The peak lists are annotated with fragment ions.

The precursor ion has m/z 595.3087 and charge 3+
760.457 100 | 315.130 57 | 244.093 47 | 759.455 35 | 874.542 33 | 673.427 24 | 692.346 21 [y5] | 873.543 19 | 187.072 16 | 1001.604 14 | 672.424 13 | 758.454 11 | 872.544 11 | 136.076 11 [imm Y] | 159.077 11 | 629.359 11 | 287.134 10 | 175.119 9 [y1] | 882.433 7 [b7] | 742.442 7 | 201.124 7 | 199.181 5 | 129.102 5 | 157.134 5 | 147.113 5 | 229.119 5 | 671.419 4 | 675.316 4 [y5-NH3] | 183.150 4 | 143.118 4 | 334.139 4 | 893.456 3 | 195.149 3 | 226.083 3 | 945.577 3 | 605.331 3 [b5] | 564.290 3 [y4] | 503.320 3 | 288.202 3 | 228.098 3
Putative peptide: KETVFYNPIQQFNR
Confidence in the match: fairly confident
Could also be: none found
Mods: none
Formula: C82H122N22O23
Cleavages seen: 5 of 13
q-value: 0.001
From protein: tRNA (guanine(26)-N(2))-dimethyltransferase, mitochondrial (TRM1, P15565)
Protein positions: 57-70
Observed mass: 1782.904 Da
Residues whose order the peaks leave open: K1-F5, Y6-N7, P8-I9, Q11-N13

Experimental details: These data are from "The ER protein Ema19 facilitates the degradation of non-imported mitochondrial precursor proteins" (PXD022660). The study covers Chlamydomonas reinhardtii and Saccharomyces cerevisiae. Recorded for this sample: material: cell lysate; medium: full medium with 2% glucose; extract: GFP-Trap co-immunoprecipitation, on-bead tryptic digest. Proteins were cut into peptides with trypsin. For these measurements the instrument was Q Exactive HF. Fragments with a clear isotope pattern were recalculated as singly charged ions.